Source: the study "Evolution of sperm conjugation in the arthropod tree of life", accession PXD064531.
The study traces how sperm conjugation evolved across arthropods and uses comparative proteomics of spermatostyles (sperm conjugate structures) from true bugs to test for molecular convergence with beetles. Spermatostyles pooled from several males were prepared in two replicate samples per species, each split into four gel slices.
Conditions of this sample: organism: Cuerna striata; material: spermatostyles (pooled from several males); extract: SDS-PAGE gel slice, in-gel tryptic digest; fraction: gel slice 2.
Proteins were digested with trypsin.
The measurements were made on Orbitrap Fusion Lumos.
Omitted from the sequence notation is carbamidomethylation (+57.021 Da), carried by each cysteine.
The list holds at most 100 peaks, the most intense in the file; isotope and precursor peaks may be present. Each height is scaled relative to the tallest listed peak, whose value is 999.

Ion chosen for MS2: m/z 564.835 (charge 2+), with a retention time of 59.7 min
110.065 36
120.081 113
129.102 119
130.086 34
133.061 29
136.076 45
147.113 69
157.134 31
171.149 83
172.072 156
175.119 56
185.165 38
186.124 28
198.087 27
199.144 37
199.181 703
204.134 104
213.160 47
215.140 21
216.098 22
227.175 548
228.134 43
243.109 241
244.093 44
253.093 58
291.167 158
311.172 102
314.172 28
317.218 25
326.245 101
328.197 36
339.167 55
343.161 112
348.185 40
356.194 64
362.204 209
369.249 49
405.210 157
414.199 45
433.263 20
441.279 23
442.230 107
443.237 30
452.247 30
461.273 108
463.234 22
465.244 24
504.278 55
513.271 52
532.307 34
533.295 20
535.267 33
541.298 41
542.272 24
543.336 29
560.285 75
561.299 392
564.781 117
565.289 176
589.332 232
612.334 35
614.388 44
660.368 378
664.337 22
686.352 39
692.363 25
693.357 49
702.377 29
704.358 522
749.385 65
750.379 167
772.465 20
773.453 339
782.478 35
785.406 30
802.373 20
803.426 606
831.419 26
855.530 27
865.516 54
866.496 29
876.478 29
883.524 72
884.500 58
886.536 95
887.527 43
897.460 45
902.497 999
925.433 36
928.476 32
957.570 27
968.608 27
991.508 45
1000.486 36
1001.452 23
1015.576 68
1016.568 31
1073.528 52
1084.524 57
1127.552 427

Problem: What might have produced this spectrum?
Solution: IIVVDGAVASGK
Certainty: high, 99%
Also possible: n/a

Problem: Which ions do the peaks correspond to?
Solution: 129.102 y1-H2O, 130.086 y1-NH3, 147.113 y1, 171.149 int VV-CO, 185.165 int IV-CO, 186.124 y2-H2O, 198.087 int ASG-H2O, 199.144 int VV, 199.181 a2, 204.134 y2, 213.160 int IV, 216.098 int ASG, 227.175 b2, 228.134 int GAV, 244.093 int DGA, 291.167 y3, 314.172 int VVD, 326.245 b3, 343.161 int VDGA, 362.204 y4, 461.273 y5, 532.307 y6, 589.332 y7, 686.352 y8-H2O, 704.358 y8, 803.426 y9, 902.497 y10, 1015.576 y11
Probably mixed in: GNALLVGVGGSGK, 2+, precursor 564.82. Ions: 172.072 b2, 243.109 b3, 356.194 b4, 405.210 y5, 504.278 y6, 561.299 y7, 660.368 y8, 773.453 y9, 886.536 y10, 957.570 y11